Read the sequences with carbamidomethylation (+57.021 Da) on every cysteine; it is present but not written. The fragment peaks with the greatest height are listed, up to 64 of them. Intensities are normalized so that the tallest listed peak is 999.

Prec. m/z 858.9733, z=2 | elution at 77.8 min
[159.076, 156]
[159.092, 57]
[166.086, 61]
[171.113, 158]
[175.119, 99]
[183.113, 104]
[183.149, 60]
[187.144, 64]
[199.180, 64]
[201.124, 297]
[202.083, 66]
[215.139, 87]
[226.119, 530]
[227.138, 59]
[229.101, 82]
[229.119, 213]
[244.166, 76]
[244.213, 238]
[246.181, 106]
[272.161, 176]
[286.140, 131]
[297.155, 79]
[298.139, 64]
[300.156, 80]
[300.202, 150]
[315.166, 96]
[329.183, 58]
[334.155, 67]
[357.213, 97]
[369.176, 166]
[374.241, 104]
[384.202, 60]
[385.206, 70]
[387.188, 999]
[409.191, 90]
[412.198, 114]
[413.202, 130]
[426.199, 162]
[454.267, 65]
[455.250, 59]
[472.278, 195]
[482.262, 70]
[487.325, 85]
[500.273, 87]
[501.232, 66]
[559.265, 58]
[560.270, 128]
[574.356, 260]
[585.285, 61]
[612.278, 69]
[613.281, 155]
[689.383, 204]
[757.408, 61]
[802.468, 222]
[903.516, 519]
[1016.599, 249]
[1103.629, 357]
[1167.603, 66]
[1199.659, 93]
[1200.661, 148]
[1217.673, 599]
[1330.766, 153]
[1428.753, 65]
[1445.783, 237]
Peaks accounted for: {"246.18": "y2 +VK", "374.24": "y3 +Q", "487.33": "y4 +L", "574.36": "y5 +S", "689.38": "y6 +D", "802.47": "y7 +L", "903.52": "y8 +T", "1016.60": "y9 +L", "1103.63": "y10 +S", "1217.67": "y11 +N", "1330.77": "y12 +I", "1445.78": "y13 +D", "159.08": "b2 +TG", "272.16": "b3 +I", "387.19": "b4 +D", "500.27": "b5 +I", "357.21": "y3-NH3", "1199.66": "y11-H2O", "1428.75": "y13-NH3", "369.18": "b4-H2O", "482.26": "b5-H2O", "244.17": "a3", "472.28": "a5", "171.11": "int(GI)", "183.11": "int(SL-H2O)", "187.14": "int(LT-CO)", "201.12": "int(SL)", "202.08": "int(NS)", "215.14": "int(LT)", "229.12": "int(ID)", "286.14": "int(GID)", "297.16": "int(INS-H2O)", "315.17": "int(INS)", "329.18": "int(SLQ)"}
Potential peptides:
1) TGIDINSLTLDSLQVK: 99%
Modified residues: none; Chemical formula: C74H129N19O27; Precursor error: +0.9 ppm; Matched intensity: 68%; Cleavages seen: 13 of 15; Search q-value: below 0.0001; From protein: ENTH domain protein, putative (EHI_105110, C4M116)

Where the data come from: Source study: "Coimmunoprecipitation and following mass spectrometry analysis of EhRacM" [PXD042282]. Sample origin: Entamoeba histolytica HM-1:IMSS. Sample details: strain: HM-1:IMSS; material: trophozoites; genotype: HA-EhRacM overexpression; treatment: DSP crosslinking; medium: BIS medium; extract: anti-HA co-immunoprecipitation eluate. Digested with trypsin. For these measurements the instrument was Orbitrap Fusion Lumos.